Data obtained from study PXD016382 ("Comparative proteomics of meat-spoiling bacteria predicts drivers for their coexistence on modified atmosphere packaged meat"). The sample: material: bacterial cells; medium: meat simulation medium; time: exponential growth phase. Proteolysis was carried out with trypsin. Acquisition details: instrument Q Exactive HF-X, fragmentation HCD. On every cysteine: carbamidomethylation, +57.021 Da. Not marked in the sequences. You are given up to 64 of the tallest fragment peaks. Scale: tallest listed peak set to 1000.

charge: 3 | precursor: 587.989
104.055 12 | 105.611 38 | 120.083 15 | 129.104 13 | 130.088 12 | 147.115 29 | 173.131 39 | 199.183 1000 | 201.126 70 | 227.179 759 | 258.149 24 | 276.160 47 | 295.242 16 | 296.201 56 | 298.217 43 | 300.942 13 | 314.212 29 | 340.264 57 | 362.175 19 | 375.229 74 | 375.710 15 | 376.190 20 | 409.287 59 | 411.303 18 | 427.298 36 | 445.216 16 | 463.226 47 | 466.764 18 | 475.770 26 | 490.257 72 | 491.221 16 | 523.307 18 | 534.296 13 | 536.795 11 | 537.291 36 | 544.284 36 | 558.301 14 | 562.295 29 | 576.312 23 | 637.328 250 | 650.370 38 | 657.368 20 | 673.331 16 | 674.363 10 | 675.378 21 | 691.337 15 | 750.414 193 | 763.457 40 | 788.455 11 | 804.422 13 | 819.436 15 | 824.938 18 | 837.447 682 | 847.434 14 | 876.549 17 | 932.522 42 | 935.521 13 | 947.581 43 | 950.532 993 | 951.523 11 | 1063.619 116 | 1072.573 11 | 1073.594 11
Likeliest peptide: IGMIFQHFNLLWSR (fairly confident, 85%)
Modifications: none
Theoretical neutral mass: 1760.9185 Da
Peaks accounted for:
* 104.055 = immonium M
* 120.083 = immonium F
* 536.795 = y8²⁺
* 544.284 = y4-NH3
* 657.368 = y5-NH3
* 673.331 = b6-NH3
* 674.363 = y10²⁺
* 788.455 = y6
* 824.938 = y13²⁺
* 935.521 = y7
* 1072.573 = y8
Likely co-fragmented peptide: LLLSIFDVEK [z=2] - y1 147.115, b2 227.179, y2 276.160, b3 340.264, y3 375.229, b4 427.298, y4 490.257, y5 637.328, y6 750.414, y7 837.447, y8 950.532, y9 1063.619